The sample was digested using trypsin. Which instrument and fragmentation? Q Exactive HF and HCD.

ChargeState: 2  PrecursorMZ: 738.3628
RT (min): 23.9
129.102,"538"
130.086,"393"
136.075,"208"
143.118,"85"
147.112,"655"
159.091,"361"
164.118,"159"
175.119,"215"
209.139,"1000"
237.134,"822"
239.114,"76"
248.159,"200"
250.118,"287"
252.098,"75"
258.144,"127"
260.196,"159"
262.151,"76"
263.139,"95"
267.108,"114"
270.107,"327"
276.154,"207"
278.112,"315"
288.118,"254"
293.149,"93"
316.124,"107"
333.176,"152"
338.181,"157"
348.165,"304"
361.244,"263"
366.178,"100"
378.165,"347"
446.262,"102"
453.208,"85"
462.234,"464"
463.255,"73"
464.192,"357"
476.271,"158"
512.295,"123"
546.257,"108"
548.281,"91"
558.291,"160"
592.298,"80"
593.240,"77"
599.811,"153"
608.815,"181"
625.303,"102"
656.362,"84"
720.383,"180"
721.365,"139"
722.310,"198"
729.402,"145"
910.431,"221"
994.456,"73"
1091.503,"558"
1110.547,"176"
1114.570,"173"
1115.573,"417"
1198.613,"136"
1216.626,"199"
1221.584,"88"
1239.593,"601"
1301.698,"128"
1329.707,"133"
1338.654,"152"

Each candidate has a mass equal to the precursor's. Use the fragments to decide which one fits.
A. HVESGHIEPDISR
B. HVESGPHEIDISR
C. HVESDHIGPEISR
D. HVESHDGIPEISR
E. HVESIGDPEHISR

E

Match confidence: confident
Peak assignments: a2 209.139 | b2 237.134 | y11 1239.593 | int(GDP) 270.107 | b3-H2O 348.165 | y8 910.431 | y1 175.119 | y6-H2O 720.383 | y10 1110.547 | a3 338.181 | y12 1338.654 | y6-NH3 721.365 | int(SIG) 258.144 | y4 512.295 | b3 366.178 | b5-H2O 548.281 | y11-H2O 1221.584 | b4 453.208 | y2 262.151